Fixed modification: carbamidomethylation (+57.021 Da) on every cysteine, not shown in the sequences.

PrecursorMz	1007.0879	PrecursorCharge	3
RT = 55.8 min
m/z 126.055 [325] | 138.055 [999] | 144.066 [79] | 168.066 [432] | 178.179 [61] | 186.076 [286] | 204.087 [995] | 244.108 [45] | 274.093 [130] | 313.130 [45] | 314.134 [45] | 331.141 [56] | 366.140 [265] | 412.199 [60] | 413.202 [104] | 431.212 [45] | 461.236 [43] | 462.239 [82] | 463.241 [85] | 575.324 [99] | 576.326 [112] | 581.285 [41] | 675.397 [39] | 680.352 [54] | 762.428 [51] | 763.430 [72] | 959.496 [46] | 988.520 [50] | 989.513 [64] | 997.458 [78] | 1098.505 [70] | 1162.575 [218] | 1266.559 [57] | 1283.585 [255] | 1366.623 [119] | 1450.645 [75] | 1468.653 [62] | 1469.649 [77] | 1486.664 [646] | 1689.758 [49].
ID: NATGMEVGWYR, glycosylated (about 1736 Da of glycan, composition uncertain) (90%)
Neutral mass: 3018.242 Da
Peak annotations:
m/z 126.055 [325] = unknown | 138.055 [999] = oxonium HexNAc fragment | 144.066 [79] = oxonium HexNAc fragment | 168.066 [432] = oxonium HexNAc-2H2O | 178.179 [61] = unknown | 186.076 [286] = oxonium HexNAc-H2O | 204.087 [995] = oxonium HexNAc | 244.108 [45] = internal GW | 274.093 [130] = oxonium NeuAc-H2O | 313.130 [45] = unknown | 314.134 [45] = unknown | 331.141 [56] = unknown | 366.140 [265] = oxonium HexHexNAc | 412.199 [60] = unknown | 413.202 [104] = unknown | 431.212 [45] = unknown | 461.236 [43] = unknown | 462.239 [82] = unknown | 463.241 [85] = unknown | 575.324 [99] = unknown | 576.326 [112] = unknown | 581.285 [41] = y4+ | 675.397 [39] = unknown | 680.352 [54] = y5+ | 762.428 [51] = unknown | 763.430 [72] = unknown | 959.496 [46] = unknown | 988.520 [50] = unknown | 989.513 [64] = unknown | 997.458 [78] = y8+ | 1098.505 [70] = y9+ | 1162.575 [218] = unknown | 1266.559 [57] = unknown | 1283.585 [255] = Y0+ | 1366.623 [119] = unknown | 1450.645 [75] = unknown | 1468.653 [62] = unknown | 1469.649 [77] = unknown | 1486.664 [646] = Y1+ | 1689.758 [49] = Y2+.

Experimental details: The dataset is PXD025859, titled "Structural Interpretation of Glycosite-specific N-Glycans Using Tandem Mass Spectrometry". The sample: organism: Mus musculus; material: brain; treatment: hexosaminidase. The sample was digested using trypsin. Acquisition details: instrument Orbitrap Fusion Lumos, fragmentation HCD.